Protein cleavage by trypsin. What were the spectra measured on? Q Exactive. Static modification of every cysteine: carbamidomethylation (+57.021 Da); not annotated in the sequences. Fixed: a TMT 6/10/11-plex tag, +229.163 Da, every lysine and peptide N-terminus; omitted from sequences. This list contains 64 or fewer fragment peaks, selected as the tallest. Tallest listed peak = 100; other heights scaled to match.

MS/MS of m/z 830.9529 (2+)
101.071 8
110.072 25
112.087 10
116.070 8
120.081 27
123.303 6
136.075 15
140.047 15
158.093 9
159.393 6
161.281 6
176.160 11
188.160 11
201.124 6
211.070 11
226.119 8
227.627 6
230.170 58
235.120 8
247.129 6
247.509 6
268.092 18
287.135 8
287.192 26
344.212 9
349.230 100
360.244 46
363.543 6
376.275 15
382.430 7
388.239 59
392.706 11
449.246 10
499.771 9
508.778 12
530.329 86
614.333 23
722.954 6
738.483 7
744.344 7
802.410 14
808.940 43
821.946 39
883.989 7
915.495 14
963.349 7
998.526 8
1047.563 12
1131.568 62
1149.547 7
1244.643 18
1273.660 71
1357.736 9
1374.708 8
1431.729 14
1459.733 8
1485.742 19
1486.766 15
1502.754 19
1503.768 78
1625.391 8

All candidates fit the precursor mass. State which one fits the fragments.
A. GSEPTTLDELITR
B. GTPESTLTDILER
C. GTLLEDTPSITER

Option: B; peptide: GTPESTLTDILER. Matched b and y ions stand at 5 for A, 13 for B and 6 for C.

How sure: confident
Interpreted peaks:
| m/z | ion |
|---|---|
| 112.087 | immonium R-NH3 |
| 158.093 | y1-NH3 |
| 230.170 | cleaved tag |
| 287.135 | y2-NH3 |
| 287.192 | b1 |
| 360.244 | a2 |
| 388.239 | b2 |
| 530.329 | y4 |
| 614.333 | b4 |
| 802.410 | b6 |
| 821.946 | precursor-H2O 2+ |
| 915.495 | b7 |
| 998.526 | b8-H2O |
| 1047.563 | y9 |
| 1131.568 | b9 |
| 1244.643 | b10 |
| 1273.660 | y11 |
| 1357.736 | b11 |
| 1374.708 | y12 |
| 1486.766 | b12 |